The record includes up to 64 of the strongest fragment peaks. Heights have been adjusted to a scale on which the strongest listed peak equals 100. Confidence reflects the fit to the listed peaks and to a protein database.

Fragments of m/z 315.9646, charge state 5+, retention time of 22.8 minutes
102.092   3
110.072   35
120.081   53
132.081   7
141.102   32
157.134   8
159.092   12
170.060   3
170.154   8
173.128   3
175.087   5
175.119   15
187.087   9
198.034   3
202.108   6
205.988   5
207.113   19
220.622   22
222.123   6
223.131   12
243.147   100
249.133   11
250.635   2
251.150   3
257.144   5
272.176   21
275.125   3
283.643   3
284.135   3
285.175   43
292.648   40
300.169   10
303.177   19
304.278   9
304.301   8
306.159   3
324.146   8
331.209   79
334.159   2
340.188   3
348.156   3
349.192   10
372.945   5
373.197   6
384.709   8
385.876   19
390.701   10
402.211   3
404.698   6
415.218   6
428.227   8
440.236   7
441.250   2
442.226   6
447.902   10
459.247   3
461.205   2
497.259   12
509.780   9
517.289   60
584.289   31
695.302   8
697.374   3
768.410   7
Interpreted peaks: 110.072 -> H immonium, 120.081 -> F immonium, 159.092 -> W immonium, 175.119 -> y1, 207.113 -> a2, 220.622 -> y3++, 249.133 -> y4++, 251.150 -> int(HL), 275.125 -> int(HH), 283.643 -> y5-H2O++, 284.135 -> y5-NH3++, 292.648 -> y5++, 303.177 -> y2, 324.146 -> int(WH), 340.188 -> y9+++, 348.156 -> b5++, 349.192 -> y6++, 384.709 -> y7++, 385.876 -> y10+++, 404.698 -> b6++, 440.236 -> y3, 441.250 -> y8++, 447.902 -> y11+++, 459.247 -> int(HHLA), 461.205 -> int(WHH), 497.259 -> y4, 509.780 -> y9++, 584.289 -> y5, 695.302 -> b5, 697.374 -> y6, 768.410 -> y7
Top candidate: SFWHHLALSGHQR (prob. 99%)
Mods: none | Molecular formula: C72H102N24O17 | Backbone bonds with an ion: 11 of 12 | Source protein: Zinc finger protein 322 (ZNF322, Q6U7Q0) | Organism: Homo sapiens | Order not fixed by the main ion series: S1-F2

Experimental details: The sample originates from Homo sapiens. Sample details: strain: U2OS; material: cells; method: Q Exactive HF; fraction: F6. Digest: trypsin. Dissociation method: HCD.